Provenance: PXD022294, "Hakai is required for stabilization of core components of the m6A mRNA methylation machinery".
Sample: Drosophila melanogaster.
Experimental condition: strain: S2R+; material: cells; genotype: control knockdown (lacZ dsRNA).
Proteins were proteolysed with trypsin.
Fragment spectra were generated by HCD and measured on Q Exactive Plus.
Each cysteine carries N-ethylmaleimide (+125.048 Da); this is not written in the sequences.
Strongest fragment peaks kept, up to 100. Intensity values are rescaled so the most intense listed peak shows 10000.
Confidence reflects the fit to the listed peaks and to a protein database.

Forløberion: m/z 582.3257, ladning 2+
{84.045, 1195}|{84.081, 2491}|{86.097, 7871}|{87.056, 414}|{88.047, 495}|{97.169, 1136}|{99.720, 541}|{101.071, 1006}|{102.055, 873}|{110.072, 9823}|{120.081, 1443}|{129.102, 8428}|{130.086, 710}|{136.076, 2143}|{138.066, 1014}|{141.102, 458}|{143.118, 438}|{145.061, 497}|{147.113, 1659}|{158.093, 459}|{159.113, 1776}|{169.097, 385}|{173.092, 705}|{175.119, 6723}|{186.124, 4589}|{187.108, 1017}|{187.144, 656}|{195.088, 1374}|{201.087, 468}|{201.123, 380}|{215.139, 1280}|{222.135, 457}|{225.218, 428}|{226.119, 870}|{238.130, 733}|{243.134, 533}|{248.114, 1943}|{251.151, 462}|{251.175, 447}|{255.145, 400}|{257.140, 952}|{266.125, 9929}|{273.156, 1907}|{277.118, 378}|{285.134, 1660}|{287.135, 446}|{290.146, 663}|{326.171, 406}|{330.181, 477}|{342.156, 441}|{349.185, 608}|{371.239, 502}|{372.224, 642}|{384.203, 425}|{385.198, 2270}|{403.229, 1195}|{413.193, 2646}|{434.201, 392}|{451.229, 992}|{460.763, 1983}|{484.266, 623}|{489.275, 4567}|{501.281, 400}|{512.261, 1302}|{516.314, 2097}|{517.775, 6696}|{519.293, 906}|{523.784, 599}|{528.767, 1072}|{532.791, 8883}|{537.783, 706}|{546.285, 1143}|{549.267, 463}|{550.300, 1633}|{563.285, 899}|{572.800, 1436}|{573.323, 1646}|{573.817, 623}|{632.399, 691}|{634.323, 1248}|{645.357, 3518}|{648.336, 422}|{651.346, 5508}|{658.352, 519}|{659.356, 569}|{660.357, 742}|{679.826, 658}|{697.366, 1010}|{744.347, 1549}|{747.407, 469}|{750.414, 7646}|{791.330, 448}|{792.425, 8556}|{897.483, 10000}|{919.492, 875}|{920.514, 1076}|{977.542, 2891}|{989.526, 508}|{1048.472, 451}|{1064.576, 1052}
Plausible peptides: {"VSGKFELLDR": "99%"}
Modified residues: none; Chemical formula: C52H86N14O16; Theoretical neutral mass: 1162.6346 Da; Precursor mass error: +1.9 ppm; Intensity explained: 38%; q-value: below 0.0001; Protein: ATP-dependent helicase brm (brm, P25439); Residues: 1096-1105; Precursor neutral mass: 1162.637 Da; Stretches of unproven order: none
What each peak is: 175.119 [y1], 290.146 [y2], 403.229 [y3], 516.314 [y4], 645.357 [y5], 792.425 [y6], 920.514 [y7], 460.763 [y7++], 977.542 [y8], 489.275 [y8++], 1064.576 [y9], 532.791 [y9++], 187.108 [b2], 372.224 [b4], 519.293 [b5], 648.336 [b6], 989.526 [b9], 158.093 [y1-NH3], 523.784 [y9-H2O++], 169.097 [b2-H2O], 226.119 [b3-H2O], 501.281 [b5-H2O], 159.113 [a2], 573.323 [precursor-H2O++], 573.817 [precursor-NH3++], 255.145 [SGK-H2O internal], 273.156 [SGK internal], 84.045 [imm E-H2O], 84.081 [imm K-NH3], 86.097 [imm L/I], 102.055 [imm E], 120.081 [imm F]